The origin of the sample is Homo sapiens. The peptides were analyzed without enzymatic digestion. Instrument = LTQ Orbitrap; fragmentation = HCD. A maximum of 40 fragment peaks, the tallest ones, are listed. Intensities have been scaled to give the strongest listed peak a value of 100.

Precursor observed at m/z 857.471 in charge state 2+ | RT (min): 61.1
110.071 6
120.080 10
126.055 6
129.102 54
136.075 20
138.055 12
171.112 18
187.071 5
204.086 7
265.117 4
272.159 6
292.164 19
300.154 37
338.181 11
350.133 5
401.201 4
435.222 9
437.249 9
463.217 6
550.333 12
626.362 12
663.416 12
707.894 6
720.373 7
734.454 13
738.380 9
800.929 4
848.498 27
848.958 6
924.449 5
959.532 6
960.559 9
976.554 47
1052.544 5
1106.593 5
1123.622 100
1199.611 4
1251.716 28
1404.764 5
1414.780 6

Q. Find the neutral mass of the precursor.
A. 1712.927 Da [(m/z − 1.00728) × 2].

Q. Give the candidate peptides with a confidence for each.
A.
1. LGEYKFQNALLVRY	0.99

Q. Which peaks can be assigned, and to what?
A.
1123.622  y9
976.554  y8
300.154  b3
1251.716  y10
848.498  y7
136.075  imm. Y
292.164  YK internal
171.112  b2
734.454  y6
626.362  y10^2
663.416  y5
550.333  y4
338.181  y2
120.080  imm. F
435.222  a4
437.249  y3
738.380  b6
720.373  b6-18
272.159  a3
959.532  y8-17
848.958  parent-17^2
1414.780  y11
707.894  y11^2
463.217  b4
350.133  GEY internal
187.071  GE internal
1106.593  y9-17
800.929  y13^2